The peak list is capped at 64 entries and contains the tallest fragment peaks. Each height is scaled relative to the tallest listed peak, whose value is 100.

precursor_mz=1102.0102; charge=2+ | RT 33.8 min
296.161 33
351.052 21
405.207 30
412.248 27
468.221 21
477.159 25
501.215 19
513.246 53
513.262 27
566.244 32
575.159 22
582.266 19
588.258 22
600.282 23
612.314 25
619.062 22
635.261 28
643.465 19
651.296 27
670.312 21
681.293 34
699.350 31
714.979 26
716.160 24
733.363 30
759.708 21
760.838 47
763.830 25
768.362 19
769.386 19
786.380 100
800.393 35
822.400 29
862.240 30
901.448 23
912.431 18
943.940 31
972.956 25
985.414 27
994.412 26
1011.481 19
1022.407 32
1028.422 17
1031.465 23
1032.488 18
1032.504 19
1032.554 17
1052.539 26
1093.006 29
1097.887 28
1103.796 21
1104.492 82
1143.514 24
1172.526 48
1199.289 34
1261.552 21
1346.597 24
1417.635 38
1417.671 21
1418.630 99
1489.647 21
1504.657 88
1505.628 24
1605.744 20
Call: VC[Carbamidomethyl]GPVSVSPC[Carbamidomethyl]QPDSGAC[Carbamidomethyl]QVAK (prob. 0.85)
Mods: carbamidomethylation on C2, carbamidomethylation on C10 and carbamidomethylation on C17; Molecular formula: C89H147N27O32S3; Monoisotopic mass: 2201.9868 Da; Mass error: +8.7 ppm; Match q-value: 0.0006; Taxon: Homo sapiens; Precursor neutral mass: 2202.006 Da; Peptide ends: one end was not made by the enzyme
Labelled peaks: b5+ = 513.246 | b6-H2O+ = 582.266 | b6+ = 600.282 | b7+ = 699.350 | y7+ = 733.363 | b8-H2O+ = 768.362 | b8+ = 786.380 | y18++ = 943.940 | y10+ = 1032.488 | precursor-H2O++ = 1093.006 | y11-NH3+ = 1143.514 | y13+ = 1417.635 | y14+ = 1504.657

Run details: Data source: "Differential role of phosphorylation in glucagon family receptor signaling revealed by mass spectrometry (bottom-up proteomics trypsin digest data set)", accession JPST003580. Taxonomy: Homo sapiens. The protease here was trypsin.